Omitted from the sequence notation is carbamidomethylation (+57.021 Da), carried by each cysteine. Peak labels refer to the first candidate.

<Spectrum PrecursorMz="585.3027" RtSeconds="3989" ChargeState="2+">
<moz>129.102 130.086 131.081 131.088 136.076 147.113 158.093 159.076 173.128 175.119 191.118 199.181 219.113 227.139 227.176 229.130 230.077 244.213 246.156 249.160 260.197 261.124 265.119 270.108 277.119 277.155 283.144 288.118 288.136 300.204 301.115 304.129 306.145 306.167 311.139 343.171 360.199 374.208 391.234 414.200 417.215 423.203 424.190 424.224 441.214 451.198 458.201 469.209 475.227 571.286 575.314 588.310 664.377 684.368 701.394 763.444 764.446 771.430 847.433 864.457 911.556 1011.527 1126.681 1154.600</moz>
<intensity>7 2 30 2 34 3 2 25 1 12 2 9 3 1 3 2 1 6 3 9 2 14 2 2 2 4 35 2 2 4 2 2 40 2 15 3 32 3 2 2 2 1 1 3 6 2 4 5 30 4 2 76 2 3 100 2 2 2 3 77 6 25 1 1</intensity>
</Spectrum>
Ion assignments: 175.119 [y(1) +R], 246.156 [y(2) +A], 360.199 [y(3) +N], 475.227 [y(4) +D], 588.310 [y(5) +L], 701.394 [y(6) +L], 864.457 [y(7) +Y], 1011.527 [y(8) +F], 159.076 [b(2) +SA], 306.145 [b(3) +F], 469.209 [b(4) +Y], 158.093 [y(1)-NH3], 229.130 [y(2)-NH3], 343.171 [y(3)-NH3], 458.201 [y(4)-NH3], 571.286 [y(5)-NH3], 684.368 [y(6)-NH3], 847.433 [y(7)-NH3], 288.136 [b(3)-H2O], 451.198 [b(4)-H2O], 131.081 [a(2)], 441.214 [a(4)], 191.118 [internal AF-CO], 199.181 [internal LL-CO], 219.113 [internal AF], 227.176 [internal LL], 230.077 [internal DN], 249.160 [internal YL-CO], 277.155 [internal YL], 283.144 [internal FY-CO], 301.115 [internal DNA], 311.139 [internal FY], 414.200 [internal LDNA], 424.224 [internal FYL], 136.076 [imm. Y]
Possible peptides:
1. SAFYLLDNAR (0.99)
Modifications: none; Elemental formula: C53H80N14O16; Monoisotopic mass: 1168.5877 Da; Intensity explained: 88%; Bonds covered: 8 of 9; Taxon: Entamoeba histolytica; Neutral mass: 1168.591 Da

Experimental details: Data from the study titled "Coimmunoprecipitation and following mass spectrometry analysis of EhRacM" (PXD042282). Sample origin: Entamoeba histolytica HM-1:IMSS. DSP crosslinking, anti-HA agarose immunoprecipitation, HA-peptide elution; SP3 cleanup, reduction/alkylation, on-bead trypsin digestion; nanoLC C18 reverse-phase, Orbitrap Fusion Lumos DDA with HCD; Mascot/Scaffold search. Experimental condition: strain: HM-1:IMSS; material: trophozoites; genotype: HA-EhRacM overexpression; treatment: DSP crosslinking; medium: BIS medium; extract: anti-HA co-immunoprecipitation eluate. Digestion: trypsin. The peptides were measured on Orbitrap Fusion Lumos.